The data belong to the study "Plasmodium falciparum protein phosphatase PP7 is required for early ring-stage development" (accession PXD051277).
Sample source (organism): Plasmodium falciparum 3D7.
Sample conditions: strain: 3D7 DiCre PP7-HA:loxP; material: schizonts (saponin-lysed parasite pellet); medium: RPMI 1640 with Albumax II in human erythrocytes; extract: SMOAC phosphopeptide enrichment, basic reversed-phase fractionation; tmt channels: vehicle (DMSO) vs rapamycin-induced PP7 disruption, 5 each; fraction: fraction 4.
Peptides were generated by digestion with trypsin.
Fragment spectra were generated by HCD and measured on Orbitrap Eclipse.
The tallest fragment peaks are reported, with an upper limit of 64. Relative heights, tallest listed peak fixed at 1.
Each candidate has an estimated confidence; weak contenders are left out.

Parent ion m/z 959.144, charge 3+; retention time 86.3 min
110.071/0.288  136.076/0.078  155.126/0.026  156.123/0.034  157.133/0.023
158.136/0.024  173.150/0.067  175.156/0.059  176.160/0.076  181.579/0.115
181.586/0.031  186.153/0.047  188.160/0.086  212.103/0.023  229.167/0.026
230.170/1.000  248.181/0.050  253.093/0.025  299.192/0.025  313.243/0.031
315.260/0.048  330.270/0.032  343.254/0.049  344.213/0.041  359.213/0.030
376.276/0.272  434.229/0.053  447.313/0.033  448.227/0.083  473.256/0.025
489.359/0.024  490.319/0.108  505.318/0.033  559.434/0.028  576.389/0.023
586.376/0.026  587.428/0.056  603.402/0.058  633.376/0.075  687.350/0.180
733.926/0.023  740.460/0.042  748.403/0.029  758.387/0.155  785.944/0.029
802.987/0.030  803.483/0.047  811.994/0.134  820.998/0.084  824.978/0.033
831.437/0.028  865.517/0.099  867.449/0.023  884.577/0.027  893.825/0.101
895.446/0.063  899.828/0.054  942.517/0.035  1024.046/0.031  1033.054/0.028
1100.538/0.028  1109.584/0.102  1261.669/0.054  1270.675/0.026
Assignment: [+229.1629]-K[+229.1629]YDEDK[+229.1629]LS[+79.9663]EAT[+79.9663]DQEK[+229.1629]
Est. probability: 0.99
PTMs: a TMT 6/10/11-plex tag on the N-terminus, a TMT 6/10/11-plex tag on K1, a TMT 6/10/11-plex tag on K6, phosphorylation on S8, phosphorylation on T11 and a TMT 6/10/11-plex tag on K15 | Chemical formula: C107[13C]16H201N23[15N]4O46P2 | Calculated mass: 2874.4112 Da | Share of listed intensity explained: 39% | Bond coverage: 8 of 14 | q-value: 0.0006 | Protein: Uncharacterized protein (PF3D7_1310400, Q8IEL1) | Protein positions: 29-43 | Species: Plasmodium falciparum | Neutral mass: 2874.410 Da | Residues the ladder does not order: Y2-D3, E4-D5, L7-T11
Labelled peaks: Imm-Y = 136.076 | tag ion = 230.170 | y1 = 376.276 | y2 = 505.318 | a1 = 559.434 | b1 = 587.428 | y3 = 633.376 | b6^2+ = 733.926 | y4 = 748.403 | b8-H3PO4^2+ = 824.978 | y5-H3PO4 = 831.437 | b3 = 865.517 | b5 = 1109.584